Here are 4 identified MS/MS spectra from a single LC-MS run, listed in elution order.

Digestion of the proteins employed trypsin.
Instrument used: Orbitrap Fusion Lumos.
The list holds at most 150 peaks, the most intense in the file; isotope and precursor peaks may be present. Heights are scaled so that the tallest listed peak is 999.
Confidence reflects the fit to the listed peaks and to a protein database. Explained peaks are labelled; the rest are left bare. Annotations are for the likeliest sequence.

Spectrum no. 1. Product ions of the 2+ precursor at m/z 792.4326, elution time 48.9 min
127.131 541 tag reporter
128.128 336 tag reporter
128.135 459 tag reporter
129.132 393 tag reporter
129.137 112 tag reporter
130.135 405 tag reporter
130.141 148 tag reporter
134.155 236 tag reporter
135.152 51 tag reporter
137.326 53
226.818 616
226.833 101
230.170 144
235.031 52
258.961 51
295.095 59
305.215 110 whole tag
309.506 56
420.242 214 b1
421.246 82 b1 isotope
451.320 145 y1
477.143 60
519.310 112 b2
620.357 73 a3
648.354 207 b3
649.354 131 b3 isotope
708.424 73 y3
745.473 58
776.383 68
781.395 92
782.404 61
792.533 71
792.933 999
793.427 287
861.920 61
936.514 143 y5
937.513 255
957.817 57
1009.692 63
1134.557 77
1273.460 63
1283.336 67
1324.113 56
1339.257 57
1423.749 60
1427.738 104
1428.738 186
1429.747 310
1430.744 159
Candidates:
- (+304.21)-DVEPMQEK(+304.21), probability 95%

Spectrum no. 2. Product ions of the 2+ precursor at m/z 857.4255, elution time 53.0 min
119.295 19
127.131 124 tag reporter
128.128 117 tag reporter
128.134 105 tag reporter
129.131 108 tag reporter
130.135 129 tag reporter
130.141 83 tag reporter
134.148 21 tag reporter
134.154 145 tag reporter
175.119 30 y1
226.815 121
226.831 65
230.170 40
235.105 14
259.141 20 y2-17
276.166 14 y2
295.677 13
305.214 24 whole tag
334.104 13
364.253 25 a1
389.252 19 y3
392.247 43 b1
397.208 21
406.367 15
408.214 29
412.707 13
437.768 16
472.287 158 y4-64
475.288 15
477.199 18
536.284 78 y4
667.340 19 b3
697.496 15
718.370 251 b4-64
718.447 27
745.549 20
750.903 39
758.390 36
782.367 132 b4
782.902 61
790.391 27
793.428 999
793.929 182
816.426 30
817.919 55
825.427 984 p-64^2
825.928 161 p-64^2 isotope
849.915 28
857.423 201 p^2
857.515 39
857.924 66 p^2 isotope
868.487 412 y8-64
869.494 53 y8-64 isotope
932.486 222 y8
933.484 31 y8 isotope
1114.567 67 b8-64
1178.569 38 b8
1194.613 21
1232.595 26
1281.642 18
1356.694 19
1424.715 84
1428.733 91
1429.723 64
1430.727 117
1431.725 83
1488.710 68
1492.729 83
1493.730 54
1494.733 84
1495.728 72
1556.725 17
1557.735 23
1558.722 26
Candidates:
- (+304.21)-SM(+15.99)QDPIADM(+15.99)LTR, probability 90%

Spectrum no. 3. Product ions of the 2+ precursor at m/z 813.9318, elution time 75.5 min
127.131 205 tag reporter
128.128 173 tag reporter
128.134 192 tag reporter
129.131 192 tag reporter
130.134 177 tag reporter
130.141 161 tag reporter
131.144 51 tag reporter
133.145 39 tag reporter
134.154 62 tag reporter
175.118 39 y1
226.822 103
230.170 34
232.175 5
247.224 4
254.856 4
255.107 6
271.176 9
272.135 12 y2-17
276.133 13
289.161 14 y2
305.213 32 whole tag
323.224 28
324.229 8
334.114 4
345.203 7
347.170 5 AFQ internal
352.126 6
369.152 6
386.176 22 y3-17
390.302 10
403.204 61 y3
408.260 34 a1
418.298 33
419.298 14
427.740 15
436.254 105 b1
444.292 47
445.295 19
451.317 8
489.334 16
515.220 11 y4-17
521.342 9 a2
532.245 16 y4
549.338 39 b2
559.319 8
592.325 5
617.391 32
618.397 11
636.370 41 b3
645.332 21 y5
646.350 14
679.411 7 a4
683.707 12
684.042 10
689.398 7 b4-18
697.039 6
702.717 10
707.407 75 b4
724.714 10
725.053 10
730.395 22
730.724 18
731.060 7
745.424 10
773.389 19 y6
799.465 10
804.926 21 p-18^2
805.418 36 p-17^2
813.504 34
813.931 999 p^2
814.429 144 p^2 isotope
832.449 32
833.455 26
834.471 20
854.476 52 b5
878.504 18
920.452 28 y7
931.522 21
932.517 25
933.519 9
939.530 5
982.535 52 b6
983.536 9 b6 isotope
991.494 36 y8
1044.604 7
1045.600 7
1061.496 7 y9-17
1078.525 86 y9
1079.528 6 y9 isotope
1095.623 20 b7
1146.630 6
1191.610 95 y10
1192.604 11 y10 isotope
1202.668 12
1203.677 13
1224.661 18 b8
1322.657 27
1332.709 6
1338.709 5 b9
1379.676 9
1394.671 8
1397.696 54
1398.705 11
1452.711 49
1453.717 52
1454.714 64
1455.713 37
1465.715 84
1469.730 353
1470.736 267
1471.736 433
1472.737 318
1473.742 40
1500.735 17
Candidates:
- (+304.21)-MLSAFQLENNR, probability 99%

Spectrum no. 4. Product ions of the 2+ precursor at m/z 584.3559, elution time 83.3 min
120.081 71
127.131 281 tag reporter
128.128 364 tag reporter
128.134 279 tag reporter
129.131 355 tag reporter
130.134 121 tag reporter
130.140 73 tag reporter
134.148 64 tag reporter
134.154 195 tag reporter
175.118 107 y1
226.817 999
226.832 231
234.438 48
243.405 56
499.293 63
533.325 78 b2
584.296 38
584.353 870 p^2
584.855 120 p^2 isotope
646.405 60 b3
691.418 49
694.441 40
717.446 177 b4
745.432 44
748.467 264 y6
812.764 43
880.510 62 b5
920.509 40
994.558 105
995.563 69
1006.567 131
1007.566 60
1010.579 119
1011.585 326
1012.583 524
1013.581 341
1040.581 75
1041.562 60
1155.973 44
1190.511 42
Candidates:
- (+304.21)-DLLAYLR, probability 98%